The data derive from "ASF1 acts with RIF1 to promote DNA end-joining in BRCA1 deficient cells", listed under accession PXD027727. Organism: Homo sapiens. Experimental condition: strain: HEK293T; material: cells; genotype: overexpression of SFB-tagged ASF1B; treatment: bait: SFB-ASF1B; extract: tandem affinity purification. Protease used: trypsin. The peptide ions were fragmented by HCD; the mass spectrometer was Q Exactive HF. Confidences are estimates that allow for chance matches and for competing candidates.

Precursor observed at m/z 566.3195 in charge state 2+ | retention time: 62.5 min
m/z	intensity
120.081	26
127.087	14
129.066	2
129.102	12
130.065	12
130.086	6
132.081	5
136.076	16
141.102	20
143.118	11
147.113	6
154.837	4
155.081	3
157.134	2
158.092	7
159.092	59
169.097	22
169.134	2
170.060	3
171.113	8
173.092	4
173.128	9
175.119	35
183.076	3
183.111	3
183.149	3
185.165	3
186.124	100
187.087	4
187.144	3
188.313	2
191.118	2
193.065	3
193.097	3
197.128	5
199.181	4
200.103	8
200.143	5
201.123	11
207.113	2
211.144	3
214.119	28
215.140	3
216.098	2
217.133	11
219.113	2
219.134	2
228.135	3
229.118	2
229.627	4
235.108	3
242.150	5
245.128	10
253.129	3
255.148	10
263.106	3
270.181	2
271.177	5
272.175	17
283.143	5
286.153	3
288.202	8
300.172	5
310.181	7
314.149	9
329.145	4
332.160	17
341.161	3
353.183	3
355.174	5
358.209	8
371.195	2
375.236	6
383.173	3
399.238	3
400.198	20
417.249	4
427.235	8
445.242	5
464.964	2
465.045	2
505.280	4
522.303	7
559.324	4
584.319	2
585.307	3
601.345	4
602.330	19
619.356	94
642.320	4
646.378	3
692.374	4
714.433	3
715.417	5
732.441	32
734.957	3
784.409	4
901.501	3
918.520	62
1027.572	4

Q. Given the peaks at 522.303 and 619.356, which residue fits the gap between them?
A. The gap is 97.053, which matches proline (P), residue mass 97.053.

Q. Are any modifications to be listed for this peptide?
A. Nope.

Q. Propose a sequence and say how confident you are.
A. NVWLPFSIR
Reliability: 0.99
Other candidates: none

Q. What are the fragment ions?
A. imm(F) at 120.081, y1-17 at 158.092, imm(W) at 159.092, SI-28 internal at 173.128, y1 at 175.119, SI-18 internal at 183.111, LP-28 internal at 183.149, a2 at 186.124, SI internal at 201.123, FS-28 internal at 207.113, LP internal at 211.144, b2 at 214.119, PF-28 internal at 217.133, FS internal at 235.108, PF internal at 245.128, y2-17 at 271.177, WL-28 internal at 272.175, VW internal at 286.153, y2 at 288.202, WL internal at 300.172, y5(2+) at 310.181, PFS-18 internal at 314.149, PFS internal at 332.160, y3-17 at 358.209, y3 at 375.236, b3-17 at 383.173, VWL internal at 399.238, b3 at 400.198, LPFS internal at 445.242, y4-17 at 505.280, y4 at 522.303, y5-18 at 601.345, y5-17 at 602.330, y5 at 619.356, y6-18 at 714.433, y6-17 at 715.417, y6 at 732.441, y7-17 at 901.501, y7 at 918.520

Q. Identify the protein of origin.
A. PAN2-PAN3 deadenylation complex catalytic subunit PAN2 (PAN2, Q504Q3), residues 806 to 814.

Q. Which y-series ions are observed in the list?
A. y1, y2, y3, y4, y5, y6 and y7.

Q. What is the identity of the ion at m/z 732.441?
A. The peak at m/z 732.441 belongs to y6, i.e. the last 6 residues (LPFSIR), charge 1+.

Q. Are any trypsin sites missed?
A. No missed cleavages.